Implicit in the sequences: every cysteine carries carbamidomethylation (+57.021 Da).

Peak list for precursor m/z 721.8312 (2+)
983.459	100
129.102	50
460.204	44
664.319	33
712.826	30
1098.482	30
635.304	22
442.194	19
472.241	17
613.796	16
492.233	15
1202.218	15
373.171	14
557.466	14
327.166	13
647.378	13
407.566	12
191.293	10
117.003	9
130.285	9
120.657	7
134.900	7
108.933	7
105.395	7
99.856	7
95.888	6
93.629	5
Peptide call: DTKDPNHYVN[Ammonia-loss]EK
Confidence in the match: 0.75
Other candidates: -
Fragment ions: 129.102: y1-H2O, 327.166: b3-H2O, 373.171: y3, 442.194: b4-H2O, 460.204: b4, 472.241: y4, 492.233: y8++, 613.796: y10++, 635.304: y5, 664.319: y11++, 712.826: prec-H2O++, 983.459: y8, 1098.482: y9

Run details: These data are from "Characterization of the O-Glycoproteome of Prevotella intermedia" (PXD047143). Sample source (organism): Prevotella intermedia ATCC 25611 = DSM 20706. Experimental condition: strain: ATCC 25611. Digestion protease: trypsin. The instrument was Orbitrap Fusion Lumos.